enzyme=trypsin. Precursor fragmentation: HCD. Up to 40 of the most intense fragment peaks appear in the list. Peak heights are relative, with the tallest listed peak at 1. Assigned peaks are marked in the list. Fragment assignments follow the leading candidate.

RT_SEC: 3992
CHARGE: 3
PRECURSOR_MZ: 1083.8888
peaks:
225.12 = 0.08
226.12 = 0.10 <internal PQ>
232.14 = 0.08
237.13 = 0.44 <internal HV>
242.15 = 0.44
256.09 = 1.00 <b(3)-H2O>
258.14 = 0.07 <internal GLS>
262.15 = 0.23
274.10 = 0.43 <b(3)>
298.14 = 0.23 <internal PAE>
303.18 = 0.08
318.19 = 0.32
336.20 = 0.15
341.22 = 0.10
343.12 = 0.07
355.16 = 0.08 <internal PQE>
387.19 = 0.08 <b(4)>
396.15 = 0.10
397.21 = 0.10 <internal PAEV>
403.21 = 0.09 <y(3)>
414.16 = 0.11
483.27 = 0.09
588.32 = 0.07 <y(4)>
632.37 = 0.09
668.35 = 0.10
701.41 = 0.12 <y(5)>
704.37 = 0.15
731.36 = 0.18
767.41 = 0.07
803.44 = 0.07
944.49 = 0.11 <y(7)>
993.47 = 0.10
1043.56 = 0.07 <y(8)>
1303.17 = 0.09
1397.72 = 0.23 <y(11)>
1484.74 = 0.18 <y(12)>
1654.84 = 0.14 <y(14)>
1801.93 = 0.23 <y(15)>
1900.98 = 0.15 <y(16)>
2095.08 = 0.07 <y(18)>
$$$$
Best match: DSAISATPAEVLGHVFGLSPQEVNELK[Carbamidomethyl]NNR
Chance of being right: 40%
Other possibilities: none close
Neutral mass: 3248.645 Da